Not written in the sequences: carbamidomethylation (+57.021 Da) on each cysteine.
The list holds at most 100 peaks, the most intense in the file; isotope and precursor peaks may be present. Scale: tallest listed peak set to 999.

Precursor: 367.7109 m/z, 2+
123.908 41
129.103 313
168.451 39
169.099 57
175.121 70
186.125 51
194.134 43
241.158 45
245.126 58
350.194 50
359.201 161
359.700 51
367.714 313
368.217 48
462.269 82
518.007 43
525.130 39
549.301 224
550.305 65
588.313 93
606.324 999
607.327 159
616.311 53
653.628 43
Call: KGSSISR
P(correct): 0.99
Not ruled out: n/a
Mods: none; Molecular formula: C29H55N11O11; Mass error: -1.4 ppm; Intensity explained: 77%; Observed mass: 733.407 Da
Fragment ions: 175.121 [y1 +R]; 462.269 [y4 +SIS]; 549.301 [y5 +S]; 606.324 [y6 +G]; 186.125 [b2 +KG]; 245.126 [y2-NH3]; 588.313 [y6-H2O]; 169.099 [b2-NH3]; 359.201 [parent-NH3++]; 367.714 [parent++]; 359.700 [parent-NH3++ isotope]; 368.217 [parent++ isotope]; 550.305 [y5 isotope]; 607.327 [y6 isotope]

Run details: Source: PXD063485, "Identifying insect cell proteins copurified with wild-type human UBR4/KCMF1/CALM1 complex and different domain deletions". The sample comes from Trichoplusia ni. Experimental condition: strain: High Five cells; material: purified recombinant human UBR4/KCMF1/CALM1 complex with copurified insect proteins; extract: HisTrap affinity and size-exclusion purification. Digestion enzyme: trypsin. The peptide ions were fragmented by HCD; the mass spectrometer was Orbitrap Exploris 480.